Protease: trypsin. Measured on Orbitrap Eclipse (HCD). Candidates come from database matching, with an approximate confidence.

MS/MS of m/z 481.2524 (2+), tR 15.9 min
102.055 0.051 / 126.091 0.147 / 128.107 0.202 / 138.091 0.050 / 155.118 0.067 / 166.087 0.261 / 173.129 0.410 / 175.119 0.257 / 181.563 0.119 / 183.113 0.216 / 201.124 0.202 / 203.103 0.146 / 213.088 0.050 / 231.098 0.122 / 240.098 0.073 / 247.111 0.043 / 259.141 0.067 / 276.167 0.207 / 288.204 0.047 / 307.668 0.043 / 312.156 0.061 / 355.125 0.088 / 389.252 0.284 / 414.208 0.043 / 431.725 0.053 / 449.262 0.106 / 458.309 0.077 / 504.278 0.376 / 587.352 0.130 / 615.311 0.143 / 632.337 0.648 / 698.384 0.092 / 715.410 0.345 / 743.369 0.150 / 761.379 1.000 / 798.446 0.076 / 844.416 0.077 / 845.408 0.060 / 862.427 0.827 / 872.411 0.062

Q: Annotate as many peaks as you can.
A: 175.119 -> y1 +R, 276.167 -> y2 +T, 389.252 -> y3 +I, 504.278 -> y4 +D, 632.337 -> y5 +Q, 761.379 -> y6 +E, 862.427 -> y7 +T, 201.124 -> b2 +VT, 259.141 -> y2-NH3, 615.311 -> y5-NH3, 307.668 -> y5-H2O^2, 743.369 -> y6-H2O, 844.416 -> y7-H2O, 845.408 -> y7-NH3, 183.113 -> b2-H2O, 312.156 -> b3-H2O, 173.129 -> a2, 203.103 -> int. TE-CO, 213.088 -> int. TE-H2O, 231.098 -> int. TE, 102.055 -> imm E

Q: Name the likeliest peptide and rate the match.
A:
* VTEQDITR	99%

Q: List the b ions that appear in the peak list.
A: b2.